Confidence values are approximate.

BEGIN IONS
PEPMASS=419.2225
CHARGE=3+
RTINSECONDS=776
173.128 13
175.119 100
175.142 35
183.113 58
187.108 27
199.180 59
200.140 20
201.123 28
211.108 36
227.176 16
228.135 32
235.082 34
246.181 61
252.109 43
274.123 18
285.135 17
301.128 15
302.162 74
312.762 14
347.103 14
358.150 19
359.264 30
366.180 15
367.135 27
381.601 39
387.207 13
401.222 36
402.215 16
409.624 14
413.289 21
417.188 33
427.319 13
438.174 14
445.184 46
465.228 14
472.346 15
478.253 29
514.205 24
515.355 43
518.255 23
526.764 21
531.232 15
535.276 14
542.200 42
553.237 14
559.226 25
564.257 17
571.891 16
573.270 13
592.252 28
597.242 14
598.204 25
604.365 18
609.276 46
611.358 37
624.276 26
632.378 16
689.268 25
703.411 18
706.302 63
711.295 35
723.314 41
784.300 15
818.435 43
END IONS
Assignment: SVNHDAC(+57.02)LLVK
P(correct): 99%
Other contenders: none found
PTMs: carbamidomethylation on C7
Formula: C53H90N16O17S
Calculated monoisotopic mass: 1254.6391 Da
Error: +5.3 ppm
Intensity explained: 18%
Cleavages seen: 8 of 10
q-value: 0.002
Source protein: MAC-inhibitory protein (CD59, M3YJC7)
Protein positions: 41-51
Observed mass: 1254.646 Da
Residues whose order the peaks leave open: S1-V2, V10-K11
Ions assigned: 246.181 = y2 | 359.264 = y3 | 472.346 = y4 | 632.378 = y5 | 703.411 = y6 | 818.435 = y7 | 478.253 = y8^2 | 535.276 = y9^2 | 187.108 = b2 | 553.237 = b5 | 624.276 = b6 | 784.300 = b7 | 526.764 = y9-NH3^2

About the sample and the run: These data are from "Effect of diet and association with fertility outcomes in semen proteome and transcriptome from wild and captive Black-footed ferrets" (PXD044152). The sample under study is from Mustela nigripes. Conditions of this sample: material: semen (pooled by diet group); method: C18 nanoLC 60 min, Orbitrap Exploris 480, data-dependent acquisition. Digestion: trypsin.